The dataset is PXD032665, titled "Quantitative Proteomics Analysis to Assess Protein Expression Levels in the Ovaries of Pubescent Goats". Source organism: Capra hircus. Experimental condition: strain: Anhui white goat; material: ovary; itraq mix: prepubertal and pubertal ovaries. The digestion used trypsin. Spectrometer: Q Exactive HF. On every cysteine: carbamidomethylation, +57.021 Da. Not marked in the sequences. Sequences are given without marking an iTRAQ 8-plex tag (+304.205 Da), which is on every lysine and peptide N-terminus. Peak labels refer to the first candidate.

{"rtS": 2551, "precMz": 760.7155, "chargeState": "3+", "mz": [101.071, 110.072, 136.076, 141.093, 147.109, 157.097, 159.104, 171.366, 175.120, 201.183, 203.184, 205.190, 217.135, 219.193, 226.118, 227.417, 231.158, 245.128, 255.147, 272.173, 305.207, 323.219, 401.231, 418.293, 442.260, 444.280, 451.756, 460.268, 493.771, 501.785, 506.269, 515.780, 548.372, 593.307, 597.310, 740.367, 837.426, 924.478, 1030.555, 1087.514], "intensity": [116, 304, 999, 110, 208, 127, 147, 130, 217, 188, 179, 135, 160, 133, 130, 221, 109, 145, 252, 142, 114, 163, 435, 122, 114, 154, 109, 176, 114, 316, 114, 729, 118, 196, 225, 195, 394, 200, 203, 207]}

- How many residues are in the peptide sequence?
  The peptide is 16 residues long.

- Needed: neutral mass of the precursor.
  The expression (m/z − 1.00728) × 3 evaluates to 2279.125 Da.

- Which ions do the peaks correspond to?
  101.071 [imm. Q], 136.076 [imm. Y], 175.120 [y1], 226.118 [internal PQ], 231.158 [b1^2+], 245.128 [y4-17^2+], 255.147 [y2-17], 272.173 [y2], 401.231 [b4^2+], 451.756 [b5^2+], 506.269 [y4], 515.780 [b6^2+], 593.307 [y5], 597.310 [b7^2+], 740.367 [y6], 837.426 [y7], 1030.555 [b6], 1087.514 [y9]

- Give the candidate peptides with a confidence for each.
  RPQDTQYYSPFSSFPR, high, 99%

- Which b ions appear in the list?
  b1, b4, b5, b6 and b7.

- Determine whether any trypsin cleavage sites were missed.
  The peptide contains none.

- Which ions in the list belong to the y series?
  y1, y2, y4, y5, y6, y7 and y9.

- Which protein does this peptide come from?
  Clusterin (LOC102183600, A0A452FCE0), residues 188 to 203 (shared; other genes: 3).